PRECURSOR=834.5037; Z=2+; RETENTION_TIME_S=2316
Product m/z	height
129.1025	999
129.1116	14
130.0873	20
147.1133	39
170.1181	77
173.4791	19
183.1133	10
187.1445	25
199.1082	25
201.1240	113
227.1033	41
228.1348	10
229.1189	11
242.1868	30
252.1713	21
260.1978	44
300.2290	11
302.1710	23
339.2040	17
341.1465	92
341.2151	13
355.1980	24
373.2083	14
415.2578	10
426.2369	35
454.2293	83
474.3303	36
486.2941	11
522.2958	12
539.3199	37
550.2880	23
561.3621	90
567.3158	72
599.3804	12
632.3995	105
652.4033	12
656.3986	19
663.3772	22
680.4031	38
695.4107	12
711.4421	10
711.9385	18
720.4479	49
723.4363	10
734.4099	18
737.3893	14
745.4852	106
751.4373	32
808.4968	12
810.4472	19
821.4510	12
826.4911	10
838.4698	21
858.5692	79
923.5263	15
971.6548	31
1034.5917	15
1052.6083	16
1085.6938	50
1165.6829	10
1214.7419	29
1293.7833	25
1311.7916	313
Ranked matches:
* DLKPENLLLASK[hydroxyisobutyryl]LK | 90%
Calculated monoisotopic mass: 1666.9869 Da; Error: +3.5 ppm; Share of listed intensity explained: 80%; Bond coverage: 12 of 13; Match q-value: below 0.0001; Protein match: Calcium/calmodulin-dependent protein kinase type II subunit alpha (Camk2a, P11798); Protein positions: 135-148; Organism: Mus musculus; Precursor neutral mass: 1666.993 Da; Stretches of unproven order: D1-L2
Fragment assignments: 147.1133 y1, 260.1978 y2, 474.3303 y3, 561.3621 y4, 632.3995 y5, 745.4852 y6, 858.5692 y7, 971.6548 y8, 1085.6938 y9, 1214.7419 y10, 1311.7916 y11, 656.3986 y11^2+, 720.4479 y12^2+, 229.1189 b2, 923.5263 b8, 129.1025 y1-18, 130.0873 y1-17, 242.1868 y2-18, 1293.7833 y11-18, 711.4421 y12-18^2+, 711.9385 y12-17^2+, 339.2040 b3-18, 201.1240 a2, 341.1465 internal PEN, 355.1980 internal KPE, 373.2083 internal ASK[hydroxyisobutyryl], 415.2578 internal SK[hydroxyisobutyryl]L, 454.2293 internal PENL, 486.2941 internal LASK[hydroxyisobutyryl], 567.3158 internal PENLL, 680.4031 internal PENLLL

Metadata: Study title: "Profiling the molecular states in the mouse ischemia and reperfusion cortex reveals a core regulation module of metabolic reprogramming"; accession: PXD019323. Sample species: Mus musculus. Protease: trypsin. Recorded with HCD fragmentation (instrument: Q Exactive Plus).